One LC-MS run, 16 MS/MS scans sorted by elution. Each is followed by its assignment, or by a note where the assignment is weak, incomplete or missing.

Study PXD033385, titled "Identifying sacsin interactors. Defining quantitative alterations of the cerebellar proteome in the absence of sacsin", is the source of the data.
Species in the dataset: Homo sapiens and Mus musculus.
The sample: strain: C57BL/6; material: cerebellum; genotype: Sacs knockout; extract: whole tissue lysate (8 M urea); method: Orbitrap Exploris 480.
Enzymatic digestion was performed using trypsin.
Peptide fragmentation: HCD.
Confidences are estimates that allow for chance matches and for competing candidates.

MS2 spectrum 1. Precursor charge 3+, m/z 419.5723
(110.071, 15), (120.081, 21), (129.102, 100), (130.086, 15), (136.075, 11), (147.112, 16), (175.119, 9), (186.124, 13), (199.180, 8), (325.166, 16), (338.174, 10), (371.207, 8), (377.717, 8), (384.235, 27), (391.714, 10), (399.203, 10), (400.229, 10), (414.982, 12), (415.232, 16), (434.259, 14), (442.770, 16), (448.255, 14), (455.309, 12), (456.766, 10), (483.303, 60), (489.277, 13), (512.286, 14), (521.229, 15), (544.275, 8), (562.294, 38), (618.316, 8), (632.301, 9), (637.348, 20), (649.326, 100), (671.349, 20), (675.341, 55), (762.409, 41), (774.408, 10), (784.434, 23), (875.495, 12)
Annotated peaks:
129.102	y1-H2O
130.086	y1-NH3
147.112	y1
338.174	y6²⁺
384.235	b3
415.232	y3-NH3
455.309	a4
483.303	b4
489.277	y4
618.316	y5
675.341	y6
774.408	y7
Possible sequences: {"(carb)-RIAVVGEGREK": "75%", "another sequence or form": "25%"}

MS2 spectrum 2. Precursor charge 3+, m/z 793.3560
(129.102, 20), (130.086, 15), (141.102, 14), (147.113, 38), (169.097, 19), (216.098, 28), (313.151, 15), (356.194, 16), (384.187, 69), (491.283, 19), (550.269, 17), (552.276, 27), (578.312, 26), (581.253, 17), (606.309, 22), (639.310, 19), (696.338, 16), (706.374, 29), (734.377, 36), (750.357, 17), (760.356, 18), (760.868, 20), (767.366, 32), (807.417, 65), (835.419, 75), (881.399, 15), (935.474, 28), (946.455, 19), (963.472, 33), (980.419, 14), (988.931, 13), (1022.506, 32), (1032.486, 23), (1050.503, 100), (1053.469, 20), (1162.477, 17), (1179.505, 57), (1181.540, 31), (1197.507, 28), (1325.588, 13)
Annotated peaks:
129.102	y1-H2O
130.086	y1-NH3
141.102	a2
147.113	y1
169.097	b2
216.098	int(NT)
313.151	int(PNT)
356.194	a4
384.187	b4
491.283	y5
552.276	b6
578.312	y6
639.310	b7
696.338	b8
706.374	y7
767.366	b9
835.419	y8
881.399	b10
946.455	y9-NH3
963.472	y9
988.931	y21-H2O²⁺
1032.486	y10-H2O
1050.503	y10
1053.469	b12
1179.505	b14-H2O
1181.540	y11
1197.507	b14
1325.588	y13
Possible sequences: {"APNTPASGANGDGSMSQT(fo)QSGSTVK": "35%", "APNTPASGANGDGSMSQTQS(fo)GSTVK": "30%", "APNTPASGANGDGSMS(fo)QTQSGSTVK": "15%", "another sequence or form": "20%"}
Too few site-determining ions to place the modification firmly.

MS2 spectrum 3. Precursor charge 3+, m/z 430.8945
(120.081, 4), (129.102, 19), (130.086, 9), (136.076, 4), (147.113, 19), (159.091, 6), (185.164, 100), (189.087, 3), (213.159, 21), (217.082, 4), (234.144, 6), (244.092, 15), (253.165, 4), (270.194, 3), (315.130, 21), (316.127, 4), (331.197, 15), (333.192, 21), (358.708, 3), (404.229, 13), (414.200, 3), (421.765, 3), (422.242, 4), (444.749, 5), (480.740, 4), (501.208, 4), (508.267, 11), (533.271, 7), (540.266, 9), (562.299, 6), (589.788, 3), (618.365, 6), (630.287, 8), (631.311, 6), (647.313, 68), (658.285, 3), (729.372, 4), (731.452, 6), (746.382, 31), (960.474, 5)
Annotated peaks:
129.102	y1-H2O
130.086	y1-NH3
136.076	immonium Y
147.113	y1
234.144	y2
253.165	b2-NH3
270.194	b2
331.197	y3
480.740	b8²⁺
562.299	b4
631.311	b5
729.372	y7
960.474	b8
Possible sequences: {"IRYES(-h2o)LTDPSK": "40%", "IRYESLT(-h2o)DPSK": "35%", "IRYESLTD(-h2o)PSK": "10%"}
Too few site-determining ions to place the modification firmly.

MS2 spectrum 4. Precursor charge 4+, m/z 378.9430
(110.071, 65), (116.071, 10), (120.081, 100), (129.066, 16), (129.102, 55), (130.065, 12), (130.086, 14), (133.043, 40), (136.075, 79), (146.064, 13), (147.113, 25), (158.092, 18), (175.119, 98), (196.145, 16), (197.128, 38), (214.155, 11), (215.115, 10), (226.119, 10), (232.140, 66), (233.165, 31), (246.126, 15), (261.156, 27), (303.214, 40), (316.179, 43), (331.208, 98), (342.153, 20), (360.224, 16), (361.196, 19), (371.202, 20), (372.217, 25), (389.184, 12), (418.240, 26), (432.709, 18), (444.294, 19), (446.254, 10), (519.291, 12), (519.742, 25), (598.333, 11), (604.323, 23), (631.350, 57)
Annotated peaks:
110.071	immonium H
133.043	immonium C(cam)
136.075	immonium Y
158.092	y1-NH3
175.119	y1
215.115	y2-NH3
232.140	y2
331.208	y3
389.184	b3-NH3
444.294	y4
604.323	y5
Possible sequences: {"KYNPT(-h2o)WHC(cam)IVGR": "85%", "another sequence or form": "15%"}
Modified residues: dehydration on T5 and carbamidomethylation on C8
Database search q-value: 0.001
Stretches of unproven order: K1-H7

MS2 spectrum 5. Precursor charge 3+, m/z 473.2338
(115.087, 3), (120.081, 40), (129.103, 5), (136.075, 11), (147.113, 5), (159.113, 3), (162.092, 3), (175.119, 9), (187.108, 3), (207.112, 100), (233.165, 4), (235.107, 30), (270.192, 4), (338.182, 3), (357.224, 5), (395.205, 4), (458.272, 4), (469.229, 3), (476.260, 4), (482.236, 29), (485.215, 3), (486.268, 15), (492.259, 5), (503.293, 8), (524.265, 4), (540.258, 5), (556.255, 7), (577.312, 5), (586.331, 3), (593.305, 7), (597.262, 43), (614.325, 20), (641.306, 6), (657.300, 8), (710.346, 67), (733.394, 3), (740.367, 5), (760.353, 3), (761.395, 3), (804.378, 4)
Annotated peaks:
120.081	immonium F
175.119	y1
270.192	b2
357.224	b3
458.272	a4
485.215	y3
486.268	b4
556.255	y4
586.331	a5
614.325	b5
657.300	y5
733.394	a6
761.395	b6
804.378	y6
Possible sequences: {"RISEQFTAM(diox)FR": "90%"}
Modified residues: dioxidation on M9
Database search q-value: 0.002
Stretches of unproven order: R1-I2, M9-F10

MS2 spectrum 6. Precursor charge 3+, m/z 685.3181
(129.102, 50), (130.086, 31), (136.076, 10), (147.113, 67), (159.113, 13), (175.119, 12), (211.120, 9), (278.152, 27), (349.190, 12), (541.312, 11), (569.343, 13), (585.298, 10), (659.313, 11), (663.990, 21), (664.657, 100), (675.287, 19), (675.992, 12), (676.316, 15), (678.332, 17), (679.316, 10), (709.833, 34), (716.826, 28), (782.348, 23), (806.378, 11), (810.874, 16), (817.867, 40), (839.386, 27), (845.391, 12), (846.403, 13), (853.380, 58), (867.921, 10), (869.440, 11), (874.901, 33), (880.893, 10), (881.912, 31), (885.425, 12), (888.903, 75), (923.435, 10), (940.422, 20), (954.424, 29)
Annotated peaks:
129.102	y1-H2O
130.086	y1-NH3
136.076	immonium Y
147.113	y1
211.120	b2-NH3
278.152	y2
349.190	y3
541.312	b5
663.990	p-CH4SO³⁺
679.316	p-H2O³⁺
709.833	b12²⁺
853.380	b15²⁺
869.440	b8
888.903	b16²⁺
954.424	b17²⁺
Possible sequences: {"ARLAEQAERYDDM(ox)AS(-h2o)AMK": "35%", "another sequence or form": "65%"}

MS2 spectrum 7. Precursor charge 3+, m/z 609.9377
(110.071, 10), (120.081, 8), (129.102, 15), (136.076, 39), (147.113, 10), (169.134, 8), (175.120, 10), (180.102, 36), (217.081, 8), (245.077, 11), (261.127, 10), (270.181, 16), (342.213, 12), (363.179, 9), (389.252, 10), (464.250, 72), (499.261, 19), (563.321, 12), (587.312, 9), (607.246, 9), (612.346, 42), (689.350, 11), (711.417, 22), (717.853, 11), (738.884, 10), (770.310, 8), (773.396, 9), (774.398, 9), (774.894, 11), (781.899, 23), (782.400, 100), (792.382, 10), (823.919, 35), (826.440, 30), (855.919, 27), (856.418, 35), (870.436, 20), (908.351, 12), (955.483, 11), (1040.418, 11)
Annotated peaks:
129.102	a2
136.076	immonium Y
175.120	y1
270.181	b3
363.179	y3
607.246	y5
770.310	y6
908.351	y8-H2O
1040.418	y9
Possible sequences: {"VGLIGSC(cam)TNSS(-h2o)YEDMGR": "15%", "VGLIGSC(cam)TNS(-h2o)SYEDMGR": "15%", "another sequence or form": "70%"}
Too few site-determining ions to place the modification firmly.

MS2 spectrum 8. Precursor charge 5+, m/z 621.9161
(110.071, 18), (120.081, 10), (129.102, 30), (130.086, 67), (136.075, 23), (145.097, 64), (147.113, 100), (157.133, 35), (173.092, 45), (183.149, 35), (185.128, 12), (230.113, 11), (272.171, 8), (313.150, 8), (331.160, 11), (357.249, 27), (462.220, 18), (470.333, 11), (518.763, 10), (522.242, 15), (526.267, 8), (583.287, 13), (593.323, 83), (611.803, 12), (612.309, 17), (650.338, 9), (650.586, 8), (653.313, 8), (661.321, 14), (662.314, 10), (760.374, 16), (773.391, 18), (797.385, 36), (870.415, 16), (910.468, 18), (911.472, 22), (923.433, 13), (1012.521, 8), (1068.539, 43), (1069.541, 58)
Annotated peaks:
110.071	immonium H
129.102	y1-H2O
130.086	y1-NH3
136.075	immonium Y
147.113	y1
157.133	a2
185.128	b2
331.160	b6²⁺
357.249	y3
462.220	b8²⁺
518.763	b9²⁺
583.287	b10²⁺
611.803	b11²⁺
612.309	b11²⁺ 13C
653.313	b12-H2O²⁺
662.314	b12²⁺
760.374	b7
870.415	y8
923.433	b8
Possible sequences: {"ALSDHHVYLEGTLLKPNM(ox)VTPGHAC(triox)PIK": "35%", "another sequence or form": "65%"}

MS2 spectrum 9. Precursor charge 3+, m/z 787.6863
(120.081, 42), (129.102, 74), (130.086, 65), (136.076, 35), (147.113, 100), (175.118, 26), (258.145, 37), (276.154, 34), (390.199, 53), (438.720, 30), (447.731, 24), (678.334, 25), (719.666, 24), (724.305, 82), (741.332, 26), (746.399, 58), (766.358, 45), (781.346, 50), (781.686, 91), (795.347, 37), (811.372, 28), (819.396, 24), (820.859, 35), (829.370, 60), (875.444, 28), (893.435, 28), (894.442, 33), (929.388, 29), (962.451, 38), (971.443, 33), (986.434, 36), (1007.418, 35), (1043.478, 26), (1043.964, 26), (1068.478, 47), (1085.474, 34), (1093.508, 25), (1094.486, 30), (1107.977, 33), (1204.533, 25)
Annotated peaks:
120.081	immonium F
129.102	y1-H2O
130.086	y1-NH3
136.076	immonium Y
147.113	y1
258.145	y2-H2O
276.154	y2
390.199	y3
724.305	b6
781.686	p-H2O³⁺
795.347	b7
819.396	y13²⁺
820.859	b14²⁺
986.434	b16²⁺
1007.418	b9
1043.478	b17²⁺
1094.486	y18-NH3²⁺
1107.977	b18²⁺
Possible sequences: {"RYTMGDAPDFDRSQW(diox)LNEK": "40%", "another sequence or form": "60%"}

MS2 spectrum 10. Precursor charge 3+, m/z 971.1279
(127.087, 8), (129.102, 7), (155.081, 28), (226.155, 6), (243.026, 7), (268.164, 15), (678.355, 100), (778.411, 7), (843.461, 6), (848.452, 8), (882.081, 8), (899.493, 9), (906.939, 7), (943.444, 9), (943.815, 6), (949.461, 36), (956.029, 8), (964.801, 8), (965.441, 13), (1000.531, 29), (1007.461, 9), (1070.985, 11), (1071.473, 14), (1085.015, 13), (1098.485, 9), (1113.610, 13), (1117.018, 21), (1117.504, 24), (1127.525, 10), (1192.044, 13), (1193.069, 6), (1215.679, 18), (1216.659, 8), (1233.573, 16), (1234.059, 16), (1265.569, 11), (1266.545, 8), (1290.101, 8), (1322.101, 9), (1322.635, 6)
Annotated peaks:
127.087	a2
155.081	b2
268.164	b3
678.355	y6
906.939	b15²⁺
949.461	p-CH4SO³⁺
964.801	p-H2O³⁺
1007.461	b17-NH3²⁺
1070.985	y18²⁺
1098.485	y10
1117.018	b19²⁺
1127.525	y19²⁺
1192.044	y20²⁺
1265.569	y21²⁺
1290.101	y22-CH4SO²⁺
1322.101	y22²⁺
Possible sequences: {"GPILM(ox)ELQTYRYHGHSMSDPGVSYR selected as M+1": "90%"}
Modified residues: oxidation on M5
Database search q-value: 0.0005
Stretches of unproven order: G1-P2, Q8-H15, S16-D19, P20-R25

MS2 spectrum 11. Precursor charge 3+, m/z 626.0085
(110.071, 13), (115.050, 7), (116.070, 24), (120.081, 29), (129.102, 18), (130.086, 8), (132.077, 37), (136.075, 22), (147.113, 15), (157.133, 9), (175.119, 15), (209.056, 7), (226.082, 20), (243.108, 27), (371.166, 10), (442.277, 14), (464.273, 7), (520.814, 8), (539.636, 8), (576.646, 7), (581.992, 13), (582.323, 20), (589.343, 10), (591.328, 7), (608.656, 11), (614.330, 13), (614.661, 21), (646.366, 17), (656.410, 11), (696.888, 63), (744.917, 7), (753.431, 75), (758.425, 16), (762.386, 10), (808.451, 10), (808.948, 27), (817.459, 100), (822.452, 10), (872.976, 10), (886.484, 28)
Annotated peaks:
110.071	immonium H
175.119	y1
226.082	b2-NH3
243.108	b2
371.166	b3
442.277	y4
464.273	y8²⁺
520.814	y9²⁺
589.343	y10²⁺
646.366	y11²⁺
656.410	y6
696.888	y12²⁺
744.917	y13-NH3²⁺
753.431	y13²⁺
808.451	y14-H2O²⁺
808.948	y14-NH3²⁺
817.459	y14²⁺
872.976	y15-NH3²⁺
Possible sequences: {"NQQLTNHIRDTLPGLR": "99%"}
Modified residues: none
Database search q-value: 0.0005
Stretches of unproven order: N1-Q2, R9-D10, T11-L12, P13-L15

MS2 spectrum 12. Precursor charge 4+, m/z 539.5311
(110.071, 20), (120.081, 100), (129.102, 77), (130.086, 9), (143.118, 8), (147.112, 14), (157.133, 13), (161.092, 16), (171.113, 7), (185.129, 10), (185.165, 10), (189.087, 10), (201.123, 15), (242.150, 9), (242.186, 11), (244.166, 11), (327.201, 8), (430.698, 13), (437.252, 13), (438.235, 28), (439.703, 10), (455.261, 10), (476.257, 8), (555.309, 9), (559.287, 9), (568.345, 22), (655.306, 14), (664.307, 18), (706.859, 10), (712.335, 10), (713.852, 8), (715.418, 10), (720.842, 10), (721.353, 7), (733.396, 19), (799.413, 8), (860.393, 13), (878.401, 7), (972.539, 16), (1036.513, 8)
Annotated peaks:
110.071	immonium H
120.081	immonium F
129.102	y1-H2O
130.086	y1-NH3
147.112	y1
201.123	int(SL)
242.150	int(LQ)
242.186	b2
244.166	y2
327.201	y3
437.252	y4-H2O
438.235	y4-NH3
455.261	y4
555.309	y10²⁺
559.287	b5
568.345	y5
655.306	b12-H2O²⁺
664.307	b12²⁺
712.335	b13-NH3²⁺
715.418	y6
720.842	b13²⁺
733.396	y13²⁺
972.539	y9
Possible sequences: {"LKGEMMDLQHGSLFLQT(-h2o)PK": "90%"}
Modified residues: dehydration on T17
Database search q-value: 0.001
Stretches of unproven order: L1-K2, G3-M5, D7-Q9, G11-S12

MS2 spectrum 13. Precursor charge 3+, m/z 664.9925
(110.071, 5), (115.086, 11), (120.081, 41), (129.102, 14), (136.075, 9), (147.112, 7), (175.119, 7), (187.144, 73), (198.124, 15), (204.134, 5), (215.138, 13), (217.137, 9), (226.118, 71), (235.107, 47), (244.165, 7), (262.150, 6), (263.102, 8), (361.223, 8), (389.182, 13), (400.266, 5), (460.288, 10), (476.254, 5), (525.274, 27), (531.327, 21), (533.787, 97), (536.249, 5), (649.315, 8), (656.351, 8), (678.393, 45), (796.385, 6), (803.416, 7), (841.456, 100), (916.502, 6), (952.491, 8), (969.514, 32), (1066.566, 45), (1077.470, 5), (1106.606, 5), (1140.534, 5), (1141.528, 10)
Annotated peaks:
120.081	immonium F
129.102	y1-H2O
136.075	immonium Y
147.112	y1
244.165	y2
400.266	y3
656.351	b6
803.416	b7
916.502	b8
1077.470	y8
Possible sequences: {"RPPSAFFLFC(triox)SEYRPK": "35%", "another sequence or form": "65%"}

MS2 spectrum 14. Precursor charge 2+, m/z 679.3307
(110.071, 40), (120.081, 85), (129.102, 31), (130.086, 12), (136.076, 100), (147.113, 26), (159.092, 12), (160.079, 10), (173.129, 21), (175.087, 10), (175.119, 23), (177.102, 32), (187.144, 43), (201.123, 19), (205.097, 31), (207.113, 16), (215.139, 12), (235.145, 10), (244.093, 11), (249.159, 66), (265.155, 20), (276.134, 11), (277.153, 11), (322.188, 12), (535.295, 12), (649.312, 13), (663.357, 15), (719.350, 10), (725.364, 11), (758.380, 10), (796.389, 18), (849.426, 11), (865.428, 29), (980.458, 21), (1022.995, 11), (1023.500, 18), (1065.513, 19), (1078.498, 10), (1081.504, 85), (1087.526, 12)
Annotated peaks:
120.081	immonium F
136.076	immonium Y
159.092	immonium W
175.119	y1
187.144	int(IT-CO)
215.139	int(IT)
249.159	a2
277.153	b2
322.188	y2
535.295	y4
663.357	y5
865.428	y6
980.458	y7
1081.504	y8
Possible sequences: {"YITDW(ox)QNVFR": "75%", "another sequence or form": "25%"}

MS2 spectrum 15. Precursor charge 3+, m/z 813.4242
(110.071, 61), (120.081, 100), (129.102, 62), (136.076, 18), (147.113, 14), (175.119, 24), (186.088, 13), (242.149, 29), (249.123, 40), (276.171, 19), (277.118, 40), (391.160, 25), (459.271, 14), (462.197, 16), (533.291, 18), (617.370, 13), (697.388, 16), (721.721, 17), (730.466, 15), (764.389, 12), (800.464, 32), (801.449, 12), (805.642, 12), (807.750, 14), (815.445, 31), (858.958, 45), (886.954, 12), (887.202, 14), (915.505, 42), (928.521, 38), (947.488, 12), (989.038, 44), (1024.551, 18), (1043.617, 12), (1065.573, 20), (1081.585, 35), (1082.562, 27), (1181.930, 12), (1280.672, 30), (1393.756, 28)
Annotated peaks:
110.071	immonium H
120.081	immonium F
175.119	y1
186.088	int(NA)
249.123	a2
277.118	b2
391.160	b3
459.271	y4
462.197	b4
533.291	y9²⁺
697.388	y12²⁺
800.464	y7
807.750	p-NH3³⁺
815.445	y14²⁺
858.958	y15²⁺
915.505	y16²⁺
928.521	y8
989.038	y17²⁺
1024.551	y18²⁺
1065.573	y9
1081.585	y19²⁺
1280.672	y11
1393.756	y12
Possible sequences: {"FENAFLSHVISQHQS(fo)LLGNIR": "85%", "another sequence or form": "15%"}
Modified residues: formylation on S15
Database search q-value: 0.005
Stretches of unproven order: F1-E2, H8-V9, S11-Q12, S15-L17, G18-I20

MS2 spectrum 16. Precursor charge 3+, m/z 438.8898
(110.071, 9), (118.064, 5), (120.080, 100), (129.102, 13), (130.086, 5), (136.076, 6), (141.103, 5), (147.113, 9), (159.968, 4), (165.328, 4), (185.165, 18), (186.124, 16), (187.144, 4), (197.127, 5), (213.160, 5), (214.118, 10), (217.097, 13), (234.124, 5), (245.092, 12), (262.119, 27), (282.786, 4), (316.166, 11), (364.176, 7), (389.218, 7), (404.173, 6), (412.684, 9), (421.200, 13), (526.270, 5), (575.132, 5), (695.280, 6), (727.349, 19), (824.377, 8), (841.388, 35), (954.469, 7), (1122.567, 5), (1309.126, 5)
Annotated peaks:
110.071	immonium H
120.080	immonium F
129.102	y1-H2O
130.086	y1-NH3
147.113	y1
185.165	int(VI-CO)
186.124	int(NV-CO)
213.160	int(VI)
214.118	int(NV)
234.124	a2
245.092	b2-NH3
262.119	b2
364.176	y8²⁺
389.218	y4
412.684	y9-NH3²⁺
421.200	y9²⁺
526.270	y5
727.349	y8
824.377	y9-NH3
841.388	y9
954.469	y10
Possible sequences: {"FNVINGGSHAGNK": "99%"}
Modified residues: none
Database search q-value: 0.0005
Stretches of unproven order: F1-N2, G6-S8, A10-N12